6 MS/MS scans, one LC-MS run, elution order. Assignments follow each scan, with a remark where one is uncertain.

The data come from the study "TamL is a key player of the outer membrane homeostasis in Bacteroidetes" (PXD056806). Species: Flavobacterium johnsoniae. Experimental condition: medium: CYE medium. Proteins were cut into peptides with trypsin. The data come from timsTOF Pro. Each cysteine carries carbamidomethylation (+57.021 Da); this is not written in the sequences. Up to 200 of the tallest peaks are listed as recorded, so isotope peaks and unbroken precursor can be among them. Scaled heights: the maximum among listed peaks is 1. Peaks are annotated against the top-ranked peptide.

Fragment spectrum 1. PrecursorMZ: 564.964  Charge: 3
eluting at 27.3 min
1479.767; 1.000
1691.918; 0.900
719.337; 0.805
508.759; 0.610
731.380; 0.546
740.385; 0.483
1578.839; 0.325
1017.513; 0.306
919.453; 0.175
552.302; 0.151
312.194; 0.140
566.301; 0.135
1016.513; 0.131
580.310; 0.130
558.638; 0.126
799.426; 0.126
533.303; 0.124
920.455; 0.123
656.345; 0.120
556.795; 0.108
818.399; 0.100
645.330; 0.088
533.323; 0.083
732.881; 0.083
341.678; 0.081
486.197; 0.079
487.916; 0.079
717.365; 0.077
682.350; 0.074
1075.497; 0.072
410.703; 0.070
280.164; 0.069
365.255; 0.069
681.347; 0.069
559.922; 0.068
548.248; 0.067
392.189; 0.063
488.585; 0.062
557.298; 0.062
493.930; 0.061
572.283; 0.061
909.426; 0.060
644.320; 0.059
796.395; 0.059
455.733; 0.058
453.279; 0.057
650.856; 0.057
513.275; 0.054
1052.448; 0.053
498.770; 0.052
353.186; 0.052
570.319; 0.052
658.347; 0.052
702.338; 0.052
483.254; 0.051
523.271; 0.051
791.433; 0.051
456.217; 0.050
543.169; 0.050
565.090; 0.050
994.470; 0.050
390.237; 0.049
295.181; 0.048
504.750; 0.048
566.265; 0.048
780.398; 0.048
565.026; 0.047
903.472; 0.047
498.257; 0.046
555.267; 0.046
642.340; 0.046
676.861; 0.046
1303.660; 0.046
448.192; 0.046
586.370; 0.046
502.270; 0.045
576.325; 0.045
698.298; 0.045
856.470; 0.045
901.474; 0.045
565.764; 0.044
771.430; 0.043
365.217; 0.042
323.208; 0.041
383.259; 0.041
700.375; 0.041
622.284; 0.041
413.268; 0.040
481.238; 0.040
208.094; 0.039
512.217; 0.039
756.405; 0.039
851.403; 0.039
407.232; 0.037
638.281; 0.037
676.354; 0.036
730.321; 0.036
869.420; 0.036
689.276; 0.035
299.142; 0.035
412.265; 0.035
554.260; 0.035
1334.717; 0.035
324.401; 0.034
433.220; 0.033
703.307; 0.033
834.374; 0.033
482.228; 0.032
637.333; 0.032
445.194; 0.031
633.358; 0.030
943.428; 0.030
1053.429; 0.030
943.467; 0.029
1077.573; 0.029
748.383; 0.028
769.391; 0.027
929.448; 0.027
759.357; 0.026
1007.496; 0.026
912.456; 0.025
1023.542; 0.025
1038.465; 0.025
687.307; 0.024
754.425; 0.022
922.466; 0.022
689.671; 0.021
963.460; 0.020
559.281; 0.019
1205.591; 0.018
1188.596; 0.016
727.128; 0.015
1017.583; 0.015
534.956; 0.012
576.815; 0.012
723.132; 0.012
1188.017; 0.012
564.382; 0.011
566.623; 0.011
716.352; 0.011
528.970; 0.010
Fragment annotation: none made
Putative peptide: unassigned
Seems to contain ions of: LVQAEKDKVEYLEK (3+, m/z 564.64): y4 552.30, y5 681.35, y8 1023.54, y12 1479.77, y13 1578.84

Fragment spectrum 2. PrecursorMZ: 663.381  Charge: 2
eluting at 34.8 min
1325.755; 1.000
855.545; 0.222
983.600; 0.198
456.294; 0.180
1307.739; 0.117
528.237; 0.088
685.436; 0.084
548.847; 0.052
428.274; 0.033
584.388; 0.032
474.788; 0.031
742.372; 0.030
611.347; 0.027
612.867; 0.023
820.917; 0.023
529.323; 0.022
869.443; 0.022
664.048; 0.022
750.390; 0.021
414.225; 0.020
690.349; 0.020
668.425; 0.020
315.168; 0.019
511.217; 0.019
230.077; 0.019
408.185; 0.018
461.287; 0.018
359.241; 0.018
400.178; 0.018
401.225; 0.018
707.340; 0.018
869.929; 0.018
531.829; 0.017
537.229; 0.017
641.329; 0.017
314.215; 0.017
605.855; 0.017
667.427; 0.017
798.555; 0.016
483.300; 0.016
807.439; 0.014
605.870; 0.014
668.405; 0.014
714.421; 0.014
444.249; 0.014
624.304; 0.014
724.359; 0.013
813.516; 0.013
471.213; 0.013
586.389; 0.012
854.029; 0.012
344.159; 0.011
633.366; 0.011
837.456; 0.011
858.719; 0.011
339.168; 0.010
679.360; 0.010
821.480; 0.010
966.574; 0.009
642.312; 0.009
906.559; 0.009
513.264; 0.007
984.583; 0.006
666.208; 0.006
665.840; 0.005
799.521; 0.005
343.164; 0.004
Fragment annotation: none made
Putative peptide: no reliable match

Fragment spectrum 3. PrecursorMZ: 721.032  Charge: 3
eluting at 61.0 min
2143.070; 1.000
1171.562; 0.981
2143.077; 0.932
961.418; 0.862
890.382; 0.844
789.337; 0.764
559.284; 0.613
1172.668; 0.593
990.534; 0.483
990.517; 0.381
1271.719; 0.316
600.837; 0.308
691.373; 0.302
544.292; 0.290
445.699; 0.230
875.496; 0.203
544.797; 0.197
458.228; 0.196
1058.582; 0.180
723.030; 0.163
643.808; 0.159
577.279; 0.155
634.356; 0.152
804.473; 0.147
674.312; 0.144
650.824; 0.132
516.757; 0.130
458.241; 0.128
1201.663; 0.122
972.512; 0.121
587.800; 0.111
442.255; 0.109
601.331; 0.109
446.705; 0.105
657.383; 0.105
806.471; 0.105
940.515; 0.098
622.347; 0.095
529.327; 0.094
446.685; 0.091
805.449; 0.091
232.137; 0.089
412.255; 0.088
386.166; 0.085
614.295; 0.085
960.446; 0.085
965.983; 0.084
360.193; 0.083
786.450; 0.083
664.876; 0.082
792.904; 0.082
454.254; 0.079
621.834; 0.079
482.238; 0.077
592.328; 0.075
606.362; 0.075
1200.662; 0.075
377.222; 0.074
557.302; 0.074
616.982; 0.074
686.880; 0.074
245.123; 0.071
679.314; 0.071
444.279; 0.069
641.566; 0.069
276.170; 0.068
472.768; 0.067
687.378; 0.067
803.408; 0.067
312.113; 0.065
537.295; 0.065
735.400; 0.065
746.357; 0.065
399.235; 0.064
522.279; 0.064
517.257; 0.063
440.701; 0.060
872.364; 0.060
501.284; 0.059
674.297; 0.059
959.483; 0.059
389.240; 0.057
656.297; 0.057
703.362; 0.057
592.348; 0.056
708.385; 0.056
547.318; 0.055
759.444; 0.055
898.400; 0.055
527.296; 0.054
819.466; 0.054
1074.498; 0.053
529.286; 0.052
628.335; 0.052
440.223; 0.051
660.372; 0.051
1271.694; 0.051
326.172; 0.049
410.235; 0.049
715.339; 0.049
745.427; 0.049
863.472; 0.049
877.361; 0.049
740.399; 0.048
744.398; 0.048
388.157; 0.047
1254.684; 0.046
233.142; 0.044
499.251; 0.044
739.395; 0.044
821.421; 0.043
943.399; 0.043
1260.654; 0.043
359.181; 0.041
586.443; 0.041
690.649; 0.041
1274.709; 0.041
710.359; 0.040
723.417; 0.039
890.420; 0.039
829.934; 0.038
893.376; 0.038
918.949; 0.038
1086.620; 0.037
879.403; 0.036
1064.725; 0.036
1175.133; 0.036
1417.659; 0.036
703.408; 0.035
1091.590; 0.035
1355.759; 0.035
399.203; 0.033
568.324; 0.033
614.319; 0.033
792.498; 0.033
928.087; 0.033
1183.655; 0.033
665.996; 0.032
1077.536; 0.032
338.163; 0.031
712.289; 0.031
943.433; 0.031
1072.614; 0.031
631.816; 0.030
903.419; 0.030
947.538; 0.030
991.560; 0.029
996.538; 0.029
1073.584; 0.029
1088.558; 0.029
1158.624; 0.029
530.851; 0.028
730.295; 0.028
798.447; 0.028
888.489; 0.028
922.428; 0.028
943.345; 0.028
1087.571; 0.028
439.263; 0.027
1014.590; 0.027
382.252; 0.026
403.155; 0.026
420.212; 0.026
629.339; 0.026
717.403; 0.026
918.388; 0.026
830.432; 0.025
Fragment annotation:
y2 +GR	232.14
y4 +PE	458.24
y5 +T	559.28
y6 +D	674.31
y9 +ATN	960.45
b2 +FK	276.17
b3 +T	377.22
b6 +SGL	634.36
b7 +G	691.37
b8 +I	804.47
b9 +A	875.50
b10 +D	990.52
b11 +P	1087.57
b11++	544.29
b12 +I	1200.66
b12++	600.84
b13 +A	1271.69
b14++ +T	686.88
y4-H2O	440.22
y6-H2O	656.30
y7-NH3++	386.17
y8-NH3	872.36
y9-NH3	943.40
y11-NH3++	577.28
b3-NH3	360.19
b8-H2O	786.45
b10-H2O	972.51
b12-NH3	1183.66
b12-NH3++	592.33
b13-NH3	1254.68
b16-NH3++	792.90
a6	606.36
a12	1172.67
internal DPI	326.17
b11++ isotope	544.80
b14++ isotope	687.38
b12 isotope	1201.66
Putative peptide: FKTSGLGIADPIATNDTPEGR via the M+1 peak
ID confidence: 90%
Also possible: nothing close
Elemental formula: C93H150N26O33
Cleavages seen: 15 of 20

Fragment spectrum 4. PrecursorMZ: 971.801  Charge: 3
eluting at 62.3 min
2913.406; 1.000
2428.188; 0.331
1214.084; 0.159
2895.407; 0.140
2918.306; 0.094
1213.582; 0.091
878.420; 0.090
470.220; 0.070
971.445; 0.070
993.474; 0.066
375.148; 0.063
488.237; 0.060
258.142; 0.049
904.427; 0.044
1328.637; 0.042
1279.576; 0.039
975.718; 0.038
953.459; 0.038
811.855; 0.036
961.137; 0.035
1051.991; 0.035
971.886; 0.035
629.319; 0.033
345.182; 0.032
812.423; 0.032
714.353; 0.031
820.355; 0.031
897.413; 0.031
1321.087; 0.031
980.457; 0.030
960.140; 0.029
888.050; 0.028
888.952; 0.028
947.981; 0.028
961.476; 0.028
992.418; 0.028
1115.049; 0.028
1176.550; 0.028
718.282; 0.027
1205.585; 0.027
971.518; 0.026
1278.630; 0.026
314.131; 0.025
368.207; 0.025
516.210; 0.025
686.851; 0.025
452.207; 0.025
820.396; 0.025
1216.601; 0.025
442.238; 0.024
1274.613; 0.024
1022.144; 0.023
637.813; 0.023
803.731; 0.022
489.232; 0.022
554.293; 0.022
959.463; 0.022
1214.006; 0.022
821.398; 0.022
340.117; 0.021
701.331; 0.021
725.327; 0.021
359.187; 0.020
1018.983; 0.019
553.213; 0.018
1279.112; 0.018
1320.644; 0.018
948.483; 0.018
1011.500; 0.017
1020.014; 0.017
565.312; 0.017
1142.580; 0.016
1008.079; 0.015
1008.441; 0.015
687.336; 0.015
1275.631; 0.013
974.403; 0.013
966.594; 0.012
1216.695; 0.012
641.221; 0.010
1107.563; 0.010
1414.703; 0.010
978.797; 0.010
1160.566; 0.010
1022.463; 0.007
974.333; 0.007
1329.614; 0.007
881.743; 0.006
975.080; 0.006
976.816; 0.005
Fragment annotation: none made
Putative peptide: unassigned

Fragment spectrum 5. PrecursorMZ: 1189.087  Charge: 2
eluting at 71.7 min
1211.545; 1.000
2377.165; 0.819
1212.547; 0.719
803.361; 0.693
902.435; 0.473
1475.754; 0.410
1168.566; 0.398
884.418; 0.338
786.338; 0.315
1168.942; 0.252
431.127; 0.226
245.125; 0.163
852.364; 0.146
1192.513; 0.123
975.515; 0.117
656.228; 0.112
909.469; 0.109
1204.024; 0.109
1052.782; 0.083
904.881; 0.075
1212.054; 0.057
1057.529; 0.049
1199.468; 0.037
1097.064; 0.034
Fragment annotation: none made
Putative peptide: no peptide assigned

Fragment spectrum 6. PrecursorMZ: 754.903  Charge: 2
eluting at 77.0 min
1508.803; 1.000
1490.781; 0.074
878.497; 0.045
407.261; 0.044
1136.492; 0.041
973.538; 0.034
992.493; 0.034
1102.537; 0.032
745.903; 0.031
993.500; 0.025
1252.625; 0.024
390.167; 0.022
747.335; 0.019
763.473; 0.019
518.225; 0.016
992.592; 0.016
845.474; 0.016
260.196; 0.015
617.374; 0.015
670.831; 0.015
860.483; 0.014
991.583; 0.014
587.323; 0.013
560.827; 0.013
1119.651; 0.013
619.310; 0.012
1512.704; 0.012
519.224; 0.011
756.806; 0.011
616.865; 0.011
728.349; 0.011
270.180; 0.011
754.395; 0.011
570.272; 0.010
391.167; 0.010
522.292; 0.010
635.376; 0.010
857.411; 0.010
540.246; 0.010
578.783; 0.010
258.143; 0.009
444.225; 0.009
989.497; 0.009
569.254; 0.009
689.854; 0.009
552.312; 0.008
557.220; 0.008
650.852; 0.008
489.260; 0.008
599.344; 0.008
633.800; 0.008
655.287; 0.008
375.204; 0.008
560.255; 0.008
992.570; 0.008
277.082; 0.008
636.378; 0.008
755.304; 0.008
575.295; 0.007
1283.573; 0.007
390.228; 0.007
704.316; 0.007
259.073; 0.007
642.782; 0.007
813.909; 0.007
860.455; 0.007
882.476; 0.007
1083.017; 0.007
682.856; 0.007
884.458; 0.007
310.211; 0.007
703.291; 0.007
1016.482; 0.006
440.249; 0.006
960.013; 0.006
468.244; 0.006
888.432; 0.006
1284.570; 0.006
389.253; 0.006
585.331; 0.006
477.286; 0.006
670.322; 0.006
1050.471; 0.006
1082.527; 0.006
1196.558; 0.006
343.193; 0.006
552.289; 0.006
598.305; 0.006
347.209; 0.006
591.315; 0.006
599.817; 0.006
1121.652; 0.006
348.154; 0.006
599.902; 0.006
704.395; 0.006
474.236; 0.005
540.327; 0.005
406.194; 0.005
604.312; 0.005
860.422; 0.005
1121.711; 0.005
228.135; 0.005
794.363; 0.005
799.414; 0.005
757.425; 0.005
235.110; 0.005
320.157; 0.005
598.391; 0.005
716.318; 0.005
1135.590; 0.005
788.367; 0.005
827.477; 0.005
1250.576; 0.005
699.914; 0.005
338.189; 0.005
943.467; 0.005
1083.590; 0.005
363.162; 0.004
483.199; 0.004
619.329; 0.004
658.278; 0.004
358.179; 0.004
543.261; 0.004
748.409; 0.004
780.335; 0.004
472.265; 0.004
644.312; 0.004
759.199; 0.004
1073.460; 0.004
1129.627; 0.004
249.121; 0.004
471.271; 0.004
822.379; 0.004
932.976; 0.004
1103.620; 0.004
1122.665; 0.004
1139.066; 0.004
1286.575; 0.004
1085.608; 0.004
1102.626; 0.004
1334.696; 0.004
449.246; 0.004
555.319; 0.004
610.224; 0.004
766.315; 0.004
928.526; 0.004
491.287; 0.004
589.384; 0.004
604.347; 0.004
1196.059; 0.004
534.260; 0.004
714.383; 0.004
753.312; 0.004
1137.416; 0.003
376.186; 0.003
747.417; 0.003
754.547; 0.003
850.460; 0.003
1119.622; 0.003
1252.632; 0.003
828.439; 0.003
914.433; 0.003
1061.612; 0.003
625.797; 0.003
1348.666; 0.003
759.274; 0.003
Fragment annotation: none made
Putative peptide: none found